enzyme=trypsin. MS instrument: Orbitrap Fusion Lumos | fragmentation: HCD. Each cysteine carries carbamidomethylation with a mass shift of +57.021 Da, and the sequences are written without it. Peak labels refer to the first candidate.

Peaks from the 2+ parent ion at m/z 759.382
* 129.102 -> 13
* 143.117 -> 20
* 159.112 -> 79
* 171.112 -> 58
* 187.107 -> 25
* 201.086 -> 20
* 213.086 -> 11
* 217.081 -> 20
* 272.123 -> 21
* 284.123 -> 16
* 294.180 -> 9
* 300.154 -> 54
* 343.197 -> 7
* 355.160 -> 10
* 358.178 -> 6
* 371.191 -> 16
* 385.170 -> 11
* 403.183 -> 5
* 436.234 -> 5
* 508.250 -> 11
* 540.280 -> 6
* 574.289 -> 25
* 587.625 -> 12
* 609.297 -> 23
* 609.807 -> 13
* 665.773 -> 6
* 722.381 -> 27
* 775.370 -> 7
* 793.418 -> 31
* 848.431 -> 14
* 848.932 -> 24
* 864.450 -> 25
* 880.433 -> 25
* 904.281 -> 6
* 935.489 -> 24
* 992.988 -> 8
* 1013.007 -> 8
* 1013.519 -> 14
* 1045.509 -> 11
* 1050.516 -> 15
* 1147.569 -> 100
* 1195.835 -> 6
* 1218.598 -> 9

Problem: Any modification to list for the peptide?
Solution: No, there is none to report.

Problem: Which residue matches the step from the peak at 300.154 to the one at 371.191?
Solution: Between the peaks lies a gap of 71.037, matching alanine (A), for which the residue mass is 71.037.

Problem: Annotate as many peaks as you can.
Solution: a2 at 143.117, b2 at 171.112, int. AE at 201.086, int. PD at 213.086, int. AEA at 272.123, int. APD at 284.123, b3 at 300.154, a4 at 343.197, int. APDA at 355.160, b4 at 371.191, y4 at 508.250, y11++ at 574.289, y5 at 609.297, y12++ at 609.807, y6 at 722.381, y7 at 793.418, y8 at 864.450, y9 at 935.489, y10 at 1050.516, y11 at 1147.569, y12 at 1218.598

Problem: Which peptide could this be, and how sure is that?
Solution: VAEAPDAAALTFEGR
Conf.: very strong, 99%

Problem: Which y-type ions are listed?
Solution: y4, y5, y6, y7, y8, y9, y10, y11 and y12.